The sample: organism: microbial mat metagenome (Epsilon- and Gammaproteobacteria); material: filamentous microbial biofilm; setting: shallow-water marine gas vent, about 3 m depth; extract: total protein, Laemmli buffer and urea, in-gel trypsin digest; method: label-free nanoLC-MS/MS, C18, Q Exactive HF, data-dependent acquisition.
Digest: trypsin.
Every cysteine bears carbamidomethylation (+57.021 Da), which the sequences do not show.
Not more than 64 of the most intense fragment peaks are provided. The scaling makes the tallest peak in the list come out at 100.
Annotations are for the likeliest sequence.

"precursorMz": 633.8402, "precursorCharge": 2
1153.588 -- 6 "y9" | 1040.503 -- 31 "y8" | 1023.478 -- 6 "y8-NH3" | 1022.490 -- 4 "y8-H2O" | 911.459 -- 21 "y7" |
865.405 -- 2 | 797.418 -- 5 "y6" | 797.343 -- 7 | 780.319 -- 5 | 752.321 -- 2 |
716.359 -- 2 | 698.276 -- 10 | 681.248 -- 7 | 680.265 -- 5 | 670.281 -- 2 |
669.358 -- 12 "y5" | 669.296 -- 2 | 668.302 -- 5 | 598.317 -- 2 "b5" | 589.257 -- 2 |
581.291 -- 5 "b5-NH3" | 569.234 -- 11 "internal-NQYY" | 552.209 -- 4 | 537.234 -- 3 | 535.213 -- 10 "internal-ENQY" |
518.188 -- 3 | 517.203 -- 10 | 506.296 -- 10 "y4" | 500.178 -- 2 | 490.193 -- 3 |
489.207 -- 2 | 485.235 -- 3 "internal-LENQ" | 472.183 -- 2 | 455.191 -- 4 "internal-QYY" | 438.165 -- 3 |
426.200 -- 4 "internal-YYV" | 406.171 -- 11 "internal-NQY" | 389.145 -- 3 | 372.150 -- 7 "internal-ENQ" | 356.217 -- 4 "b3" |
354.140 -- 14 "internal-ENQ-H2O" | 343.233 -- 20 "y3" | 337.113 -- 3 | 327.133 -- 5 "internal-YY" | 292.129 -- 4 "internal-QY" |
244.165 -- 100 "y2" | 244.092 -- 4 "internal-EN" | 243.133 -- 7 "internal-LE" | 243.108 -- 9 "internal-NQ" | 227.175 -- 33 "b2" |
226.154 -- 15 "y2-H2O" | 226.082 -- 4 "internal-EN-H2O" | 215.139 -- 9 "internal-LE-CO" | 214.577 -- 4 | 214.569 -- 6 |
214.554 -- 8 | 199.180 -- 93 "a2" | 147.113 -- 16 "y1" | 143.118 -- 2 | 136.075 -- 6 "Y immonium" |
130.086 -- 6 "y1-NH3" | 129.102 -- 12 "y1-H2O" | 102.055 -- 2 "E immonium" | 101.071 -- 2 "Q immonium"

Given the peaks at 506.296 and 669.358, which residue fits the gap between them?
A difference of 163.062 is observed; it matches tyrosine (Y), residue mass 163.063.

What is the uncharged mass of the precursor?
1265.666 Da, from (m/z − 1.00728) × 2.

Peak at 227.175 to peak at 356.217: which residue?
Subtraction gives 129.042, which matches the residue mass of glutamate (E) (129.043).

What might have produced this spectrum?
LLENQYYVPK (confidence 0.99)

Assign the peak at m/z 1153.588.
m/z 1153.588 corresponds to y9, i.e. the last 9 residues (LENQYYVPK), charge 1+.

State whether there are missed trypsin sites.
Zero.